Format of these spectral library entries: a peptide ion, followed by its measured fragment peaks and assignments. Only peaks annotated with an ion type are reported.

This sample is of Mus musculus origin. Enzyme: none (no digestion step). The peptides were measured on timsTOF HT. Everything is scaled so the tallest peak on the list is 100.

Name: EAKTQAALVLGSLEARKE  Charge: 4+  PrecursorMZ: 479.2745
258.14 5 y2-H2O
407.72 8 y7-H2O^2+
412.22 18 b4-H2O
416.73 8 y7^2+
429.25 13 int. AKTQ
445.24 43 y8^2+
501.79 45 y9^2+
503.29 49 y4
540.28 27 b5-H2O
551.32 13 y10^2+
558.29 10 b5
607.86 7 y11^2+
608.36 8 y11^2+ iso1
611.31 35 b6-H2O
614.33 10 y5-H2O
629.33 23 b6
632.33 78 y5
682.35 40 b7-H2O
683.34 7 b7-NH3
700.36 10 b7
745.42 36 y6
795.44 6 b8-H2O
813.45 17 b8
832.46 23 y7
871.47 5 y8-H2O
889.47 100 y8
1002.56 35 y9
Confidence: 99%